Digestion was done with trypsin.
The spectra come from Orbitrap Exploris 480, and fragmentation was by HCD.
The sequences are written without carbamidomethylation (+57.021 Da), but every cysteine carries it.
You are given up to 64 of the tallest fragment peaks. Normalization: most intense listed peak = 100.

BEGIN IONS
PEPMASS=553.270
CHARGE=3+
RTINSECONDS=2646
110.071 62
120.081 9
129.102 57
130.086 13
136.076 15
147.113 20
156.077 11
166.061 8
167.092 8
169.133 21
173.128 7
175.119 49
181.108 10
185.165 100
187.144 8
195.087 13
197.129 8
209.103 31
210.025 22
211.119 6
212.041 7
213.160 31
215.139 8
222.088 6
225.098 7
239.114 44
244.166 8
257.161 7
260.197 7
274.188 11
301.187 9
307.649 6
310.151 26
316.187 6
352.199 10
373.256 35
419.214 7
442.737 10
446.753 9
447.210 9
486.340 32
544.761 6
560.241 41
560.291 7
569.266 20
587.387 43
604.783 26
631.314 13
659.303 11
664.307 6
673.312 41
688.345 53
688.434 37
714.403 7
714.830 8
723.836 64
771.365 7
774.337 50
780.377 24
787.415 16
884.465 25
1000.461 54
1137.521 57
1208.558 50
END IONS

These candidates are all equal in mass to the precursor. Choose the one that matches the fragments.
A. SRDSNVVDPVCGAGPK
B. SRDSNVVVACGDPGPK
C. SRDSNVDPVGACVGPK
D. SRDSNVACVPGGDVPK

C = SRDSNVDPVGACVGPK.

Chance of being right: 0.99
Peak identities: 129.10 y1-18; 130.09 y1-17; 147.11 y1; 244.17 y2; 301.19 y3; 307.65 y6-17^2; 442.74 y9^2; 560.24 b5; 560.29 y5; 688.35 y7; 774.34 b7; 787.42 y8; 884.47 y9